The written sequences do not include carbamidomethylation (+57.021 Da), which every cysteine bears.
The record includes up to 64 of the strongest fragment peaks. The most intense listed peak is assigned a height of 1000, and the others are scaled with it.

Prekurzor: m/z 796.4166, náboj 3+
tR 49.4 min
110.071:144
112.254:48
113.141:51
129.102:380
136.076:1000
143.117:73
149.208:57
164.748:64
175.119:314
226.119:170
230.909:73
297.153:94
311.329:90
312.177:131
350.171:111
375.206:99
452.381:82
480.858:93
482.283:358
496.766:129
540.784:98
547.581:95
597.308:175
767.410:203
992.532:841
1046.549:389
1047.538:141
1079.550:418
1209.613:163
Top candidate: RLPLANMSYYVSPQAVDAVHR
Confidence: very likely, 90%
PTMs: none
Elemental formula: C106H167N31O30S
Precursor error: +2.7 ppm
Intensity explained: 78%
From protein: Intraflagellar transport protein 140 homolog (IFT140, Q96RY7)
Residues: 1405-1425
Neutral mass: 2386.228 Da
Ions assigned:
110.071:144 imm H
112.254:48 ?
113.141:51 ?
129.102:380 ?
136.076:1000 imm Y
143.117:73 ?
149.208:57 ?
164.748:64 ?
175.119:314 y1
226.119:170 PQ internal
230.909:73 ?
297.153:94 PQA internal
311.329:90 ?
312.177:131 y2
350.171:111 YVS internal
375.206:99 y7-H2O^2
452.381:82 ?
480.858:93 ?
482.283:358 y4
496.766:129 y9^2
540.784:98 ?
547.581:95 ?
597.308:175 y5
767.410:203 y7
992.532:841 y9
1046.549:389 b9
1047.538:141 ?
1079.550:418 y10
1209.613:163 b10

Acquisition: Sampled organism(s): Homo sapiens. Proteins were cut into peptides with trypsin. The peptide ions were fragmented by HCD.